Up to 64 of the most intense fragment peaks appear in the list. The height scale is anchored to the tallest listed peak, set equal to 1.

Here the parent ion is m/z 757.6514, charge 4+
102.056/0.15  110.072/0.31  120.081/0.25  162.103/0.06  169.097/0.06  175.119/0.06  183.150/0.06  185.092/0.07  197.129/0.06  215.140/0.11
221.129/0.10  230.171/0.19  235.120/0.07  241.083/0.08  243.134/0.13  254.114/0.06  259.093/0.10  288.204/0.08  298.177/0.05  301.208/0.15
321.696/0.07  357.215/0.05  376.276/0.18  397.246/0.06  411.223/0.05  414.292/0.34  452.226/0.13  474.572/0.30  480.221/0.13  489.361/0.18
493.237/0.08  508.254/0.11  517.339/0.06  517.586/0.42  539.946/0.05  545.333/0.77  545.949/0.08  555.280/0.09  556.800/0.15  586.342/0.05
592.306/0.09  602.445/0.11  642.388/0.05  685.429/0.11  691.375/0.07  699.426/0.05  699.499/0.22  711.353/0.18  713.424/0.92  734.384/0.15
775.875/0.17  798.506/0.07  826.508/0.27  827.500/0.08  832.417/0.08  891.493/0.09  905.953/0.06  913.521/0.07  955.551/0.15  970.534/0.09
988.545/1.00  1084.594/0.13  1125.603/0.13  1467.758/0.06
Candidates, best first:
1. [+229.1629]-ALMPALEELTFDPSSAHPSLVVSSSGR (confidence 0.99)
Modified residues: a TMT 6/10/11-plex tag on the N-terminus; Formula: C130[13C]4H216N33[15N]O43S; Precursor mass error: +5.9 ppm; Explained intensity: 67%; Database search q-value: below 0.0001; Protein match: Tripartite motif-containing protein 72 (Trim72, Q1XH17); Position in protein: 283-309; Species: Mus musculus; Observed mass: 3026.576 Da
Fragment annotation:
102.056/0.15 [E immonium]  110.072/0.31 [H immonium]  120.081/0.25 [F immonium]  162.103/0.06 [n/a]  169.097/0.06 [int PA]  175.119/0.06 [y1]  183.150/0.06 [n/a]  185.092/0.07 [int PS]  197.129/0.06 [int LT-18]  215.140/0.11 [int LT]
221.129/0.10 [n/a]  230.171/0.19 [intact tag]  235.120/0.07 [int HP]  241.083/0.08 [int EE-18]  243.134/0.13 [int LE]  254.114/0.06 [n/a]  259.093/0.10 [int EE]  288.204/0.08 [n/a]  298.177/0.05 [int PSL]  301.208/0.15 [b1]
321.696/0.07 [n/a]  357.215/0.05 [n/a]  376.276/0.18 [n/a]  397.246/0.06 [int PSLV]  411.223/0.05 [int PALE]  414.292/0.34 [b2]  452.226/0.13 [n/a]  474.572/0.30 [n/a]  480.221/0.13 [int PSSAH]  489.361/0.18 [n/a]
493.237/0.08 [y5]  508.254/0.11 [n/a]  517.339/0.06 [a3]  517.586/0.42 [n/a]  539.946/0.05 [n/a]  545.333/0.77 [b3]  545.949/0.08 [n/a]  555.280/0.09 [n/a]  556.800/0.15 [n/a]  586.342/0.05 [n/a]
592.306/0.09 [y6]  602.445/0.11 [n/a]  642.388/0.05 [b4]  685.429/0.11 [a5]  691.375/0.07 [y7]  699.426/0.05 [n/a]  699.499/0.22 [n/a]  711.353/0.18 [n/a]  713.424/0.92 [b5]  734.384/0.15 [y15(2+)]
775.875/0.17 [n/a]  798.506/0.07 [n/a]  826.508/0.27 [b6]  827.500/0.08 [n/a]  832.417/0.08 [n/a]  891.493/0.09 [y9]  905.953/0.06 [n/a]  913.521/0.07 [n/a]  955.551/0.15 [b7]  970.534/0.09 [y10-18]
988.545/1.00 [y10]  1084.594/0.13 [b8]  1125.603/0.13 [y11]  1467.758/0.06 [y15]

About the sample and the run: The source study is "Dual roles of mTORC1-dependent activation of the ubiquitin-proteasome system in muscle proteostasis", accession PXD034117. This one is from Mus musculus. Sample conditions: material: skeletal muscle. Enzyme: trypsin. Data were collected on Q Exactive HF.